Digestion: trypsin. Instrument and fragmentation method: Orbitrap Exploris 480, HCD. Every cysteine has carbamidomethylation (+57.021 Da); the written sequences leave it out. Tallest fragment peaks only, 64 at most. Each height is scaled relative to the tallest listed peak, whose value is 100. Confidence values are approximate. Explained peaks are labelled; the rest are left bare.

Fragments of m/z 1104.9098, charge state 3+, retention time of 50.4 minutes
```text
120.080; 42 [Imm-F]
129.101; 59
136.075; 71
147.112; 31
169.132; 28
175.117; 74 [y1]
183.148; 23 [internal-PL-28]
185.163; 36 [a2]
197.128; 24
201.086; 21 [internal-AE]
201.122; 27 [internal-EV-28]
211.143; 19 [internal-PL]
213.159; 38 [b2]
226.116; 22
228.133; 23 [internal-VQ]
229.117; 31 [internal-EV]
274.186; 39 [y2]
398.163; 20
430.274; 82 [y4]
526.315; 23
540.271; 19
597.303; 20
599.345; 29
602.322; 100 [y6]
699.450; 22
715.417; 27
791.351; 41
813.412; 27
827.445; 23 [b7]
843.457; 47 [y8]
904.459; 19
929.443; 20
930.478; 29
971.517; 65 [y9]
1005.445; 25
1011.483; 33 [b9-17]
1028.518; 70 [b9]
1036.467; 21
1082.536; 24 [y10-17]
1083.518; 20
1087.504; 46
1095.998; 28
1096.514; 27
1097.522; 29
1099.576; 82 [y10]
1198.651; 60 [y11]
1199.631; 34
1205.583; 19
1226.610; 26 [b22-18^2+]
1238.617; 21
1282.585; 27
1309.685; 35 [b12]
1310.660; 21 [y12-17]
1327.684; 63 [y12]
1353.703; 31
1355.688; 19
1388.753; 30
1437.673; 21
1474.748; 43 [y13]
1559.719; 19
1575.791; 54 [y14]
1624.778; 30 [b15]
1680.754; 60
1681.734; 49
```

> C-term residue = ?
R (arginine).

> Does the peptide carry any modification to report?
Negative.

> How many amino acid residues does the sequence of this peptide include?
Length: 30 residues.

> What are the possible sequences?
LVLEKDESNPLAEEGLTFEVQQQLGDGVVR
Match confidence: 99%
Close rivals: -

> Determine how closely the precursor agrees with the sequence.
Calculation gives m/z 1104.9034, hence an error of +5.7 ppm.